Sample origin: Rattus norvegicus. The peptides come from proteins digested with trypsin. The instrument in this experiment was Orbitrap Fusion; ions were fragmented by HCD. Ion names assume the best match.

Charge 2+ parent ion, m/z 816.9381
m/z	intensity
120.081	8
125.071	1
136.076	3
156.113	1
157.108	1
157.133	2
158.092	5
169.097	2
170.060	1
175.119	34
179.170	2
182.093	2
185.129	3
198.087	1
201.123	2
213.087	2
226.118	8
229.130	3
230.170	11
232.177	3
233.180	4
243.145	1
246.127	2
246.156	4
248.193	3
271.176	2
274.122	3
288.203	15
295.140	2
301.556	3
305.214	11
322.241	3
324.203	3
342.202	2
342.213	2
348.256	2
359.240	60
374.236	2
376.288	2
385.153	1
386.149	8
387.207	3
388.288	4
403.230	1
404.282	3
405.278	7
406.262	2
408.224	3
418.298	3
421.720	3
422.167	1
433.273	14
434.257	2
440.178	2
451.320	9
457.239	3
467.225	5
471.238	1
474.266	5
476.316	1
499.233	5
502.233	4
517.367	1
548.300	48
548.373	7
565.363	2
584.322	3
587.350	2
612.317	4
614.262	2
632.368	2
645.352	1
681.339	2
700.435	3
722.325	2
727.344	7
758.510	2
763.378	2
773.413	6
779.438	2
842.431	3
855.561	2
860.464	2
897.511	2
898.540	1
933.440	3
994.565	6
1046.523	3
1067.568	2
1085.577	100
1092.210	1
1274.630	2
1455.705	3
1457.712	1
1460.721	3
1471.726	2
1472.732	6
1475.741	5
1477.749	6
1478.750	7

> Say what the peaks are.
157.108 y1-H2O; 157.133 internal LA-CO; 158.092 y1-NH3; 175.119 y1; 185.129 internal LA; 213.087 internal DP; 226.118 internal PQ; 229.130 y2-NH3; 246.127 internal C(cam)L-CO; 246.156 y2; 274.122 internal C(cam)L; 305.214 cleaved tag; 342.202 internal LLD; 342.213 y3-NH3; 359.240 y3; 386.149 internal PQC(cam); 387.207 internal C(cam)LL; 405.278 a1; 433.273 b1; 457.239 y4-NH3; 474.266 y4; 499.233 internal PQC(cam)L; 502.233 internal C(cam)LLD; 548.300 b2; 587.350 y5; 612.317 internal PQC(cam)LL; 645.352 b3; 700.435 y6; 727.344 internal PQC(cam)LLD; 773.413 b4; 860.464 y7; 933.440 b5; 1046.523 b6; 1067.568 y9-H2O; 1085.577 y9; 1274.630 b8

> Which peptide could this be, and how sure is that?
#1 (tmtpro)-QDPQC(cam)LLDLAR (confident)

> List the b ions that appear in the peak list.
b1, b2, b3, b4, b5, b6 and b8.

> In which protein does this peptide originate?
non-specific serine/threonine protein kinase (Tp53rka, A6JXF6), residues 127 to 137 (shared; other genes: 1).